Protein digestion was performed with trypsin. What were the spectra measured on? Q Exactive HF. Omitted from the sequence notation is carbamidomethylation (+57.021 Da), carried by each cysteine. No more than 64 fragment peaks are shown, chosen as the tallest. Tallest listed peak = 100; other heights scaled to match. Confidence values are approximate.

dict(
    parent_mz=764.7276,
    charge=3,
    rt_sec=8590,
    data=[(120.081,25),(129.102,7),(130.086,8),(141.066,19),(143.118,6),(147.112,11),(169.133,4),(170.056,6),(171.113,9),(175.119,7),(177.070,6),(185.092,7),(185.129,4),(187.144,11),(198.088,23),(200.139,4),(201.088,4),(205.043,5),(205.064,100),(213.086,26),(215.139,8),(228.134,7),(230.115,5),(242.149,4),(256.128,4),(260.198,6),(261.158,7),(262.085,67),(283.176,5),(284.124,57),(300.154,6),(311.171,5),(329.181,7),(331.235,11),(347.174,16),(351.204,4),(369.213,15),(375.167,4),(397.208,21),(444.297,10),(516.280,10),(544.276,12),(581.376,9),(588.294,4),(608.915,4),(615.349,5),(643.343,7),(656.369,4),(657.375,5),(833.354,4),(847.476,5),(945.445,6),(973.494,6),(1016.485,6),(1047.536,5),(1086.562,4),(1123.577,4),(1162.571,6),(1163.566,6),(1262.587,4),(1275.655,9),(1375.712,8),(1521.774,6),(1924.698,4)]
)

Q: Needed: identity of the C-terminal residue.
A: Lysine [K].

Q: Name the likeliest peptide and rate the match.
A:
* M(ox)GGLPDALFVIDAEHEHIAIK, 0.99

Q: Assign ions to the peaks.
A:
y(1)	147.112
y(2)	260.198
y(3)	331.235
y(5)	581.376
y(7)	847.476
y(10)	1162.571
y(11)	1275.655
b(2)	205.064
b(3)	262.085
b(4)	375.167
y(1)-H2O	129.102
y(1)-NH3	130.086
b(2)-CH4SO	141.066
b(3)-CH4SO	198.088
b(4)-CH4SO	311.171
a(2)	177.070
a(4)	347.174
int GGL	228.134
int PDA	284.124
int DAL	300.154
int LPDA	397.208
int PDALF	544.276
int PDALFV	643.343
imm(F)	120.081
y(10) iso1	1163.566